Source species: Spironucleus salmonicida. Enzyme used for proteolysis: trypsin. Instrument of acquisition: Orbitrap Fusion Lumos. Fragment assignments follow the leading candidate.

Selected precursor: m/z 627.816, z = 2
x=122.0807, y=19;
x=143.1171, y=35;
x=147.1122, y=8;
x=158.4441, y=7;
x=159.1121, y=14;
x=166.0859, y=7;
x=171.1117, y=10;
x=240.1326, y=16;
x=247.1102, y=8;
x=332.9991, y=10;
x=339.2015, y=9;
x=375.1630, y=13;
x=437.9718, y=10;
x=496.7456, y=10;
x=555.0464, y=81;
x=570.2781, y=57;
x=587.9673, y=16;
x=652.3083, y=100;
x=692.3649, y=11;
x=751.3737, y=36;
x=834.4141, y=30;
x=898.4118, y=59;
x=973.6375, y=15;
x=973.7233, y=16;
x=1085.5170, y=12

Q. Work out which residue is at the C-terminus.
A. K, that is, lysine.

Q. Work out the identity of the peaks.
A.
147.11: y1
652.31: y5
751.37: y6
898.41: y7
171.11: b2
834.41: y7-CH4SO
240.13: b3-H2O
339.20: b4-H2O
143.12: a2
247.11: internal-VM(+15.99)
375.16: internal-PNY

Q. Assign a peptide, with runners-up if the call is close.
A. AVSVM(+15.99)VPNYMK
Estimated confidence: very strong

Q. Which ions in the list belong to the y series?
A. y1, y5, y6 and y7.